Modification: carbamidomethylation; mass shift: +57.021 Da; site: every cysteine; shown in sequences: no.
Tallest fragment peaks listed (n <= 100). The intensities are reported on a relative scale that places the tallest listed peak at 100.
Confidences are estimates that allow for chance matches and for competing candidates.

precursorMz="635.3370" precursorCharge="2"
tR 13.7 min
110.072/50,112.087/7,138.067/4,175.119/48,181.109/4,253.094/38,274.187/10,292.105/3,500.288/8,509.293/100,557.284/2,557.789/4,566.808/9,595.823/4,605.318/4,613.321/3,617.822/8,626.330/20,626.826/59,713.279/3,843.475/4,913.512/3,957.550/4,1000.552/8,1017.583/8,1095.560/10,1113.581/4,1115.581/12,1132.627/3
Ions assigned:
175.119: y1
1017.583: y9
509.293: y9 2+
566.808: y10 2+
253.094: b2
713.279: b7
1095.560: b10
1000.552: y9-NH3
500.288: y9-H2O 2+
1115.581: y10-NH3
626.330: parent-H2O 2+
626.826: parent-NH3 2+
110.072: imm(H)
112.087: imm(R-NH3)
Suggested sequence: HDSSTNALIRR (90%)
Mods: none | Elemental formula: C51H88N20O18 | Intensity explained: 85% | Bond coverage: 4 of 10 | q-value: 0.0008 | Source protein: Glucose-6-phosphate isomerase (pgi, Q0RUK4) | Taxon: Frankia alni | Residues the ladder does not order: S3-A7, L8-R10

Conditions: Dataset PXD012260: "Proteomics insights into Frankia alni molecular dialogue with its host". The sample was taken from Frankia alni ACN14a. Sample conditions: strain: ACN14a. Digestion was done with trypsin. MS used: Q Exactive.